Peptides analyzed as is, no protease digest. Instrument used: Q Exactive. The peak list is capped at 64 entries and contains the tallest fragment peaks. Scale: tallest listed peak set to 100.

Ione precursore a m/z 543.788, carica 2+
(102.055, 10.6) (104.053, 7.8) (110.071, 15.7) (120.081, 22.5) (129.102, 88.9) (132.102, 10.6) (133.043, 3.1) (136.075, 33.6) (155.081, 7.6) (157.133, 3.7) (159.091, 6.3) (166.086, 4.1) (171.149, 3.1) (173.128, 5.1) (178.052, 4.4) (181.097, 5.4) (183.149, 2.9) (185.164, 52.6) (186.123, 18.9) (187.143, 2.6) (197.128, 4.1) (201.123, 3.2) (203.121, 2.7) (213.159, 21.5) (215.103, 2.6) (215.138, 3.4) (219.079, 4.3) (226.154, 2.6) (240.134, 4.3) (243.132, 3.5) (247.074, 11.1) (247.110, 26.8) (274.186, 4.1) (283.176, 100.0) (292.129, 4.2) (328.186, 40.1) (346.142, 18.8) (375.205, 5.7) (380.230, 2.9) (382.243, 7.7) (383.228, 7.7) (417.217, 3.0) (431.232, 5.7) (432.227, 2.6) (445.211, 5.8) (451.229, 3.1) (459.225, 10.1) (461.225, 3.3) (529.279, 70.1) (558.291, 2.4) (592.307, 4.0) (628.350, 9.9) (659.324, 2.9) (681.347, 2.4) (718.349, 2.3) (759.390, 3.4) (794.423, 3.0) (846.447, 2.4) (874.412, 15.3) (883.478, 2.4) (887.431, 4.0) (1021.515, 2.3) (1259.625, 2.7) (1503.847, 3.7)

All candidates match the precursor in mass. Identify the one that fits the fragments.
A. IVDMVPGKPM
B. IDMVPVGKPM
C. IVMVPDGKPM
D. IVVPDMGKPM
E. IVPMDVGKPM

Option A. The number of matched b and y ions is 11 for A, 5 for B, 5 for C, 5 for D and 5 for E.

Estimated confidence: 99%
Assignments: 283.176: internal PGK | 529.279: y5 | 185.164: a2 | 328.186: b3 | 247.110: y2 | 213.159: b2 | 346.142: internal VDM | 874.412: y8 | 459.225: b4 | 628.350: y6 | 104.053: M immonium | 382.243: internal VPGK | 445.211: internal VDMV | 431.232: a4 | 375.205: y3 | 759.390: y7 | 380.230: internal PGKP | 432.227: y4 | 558.291: b5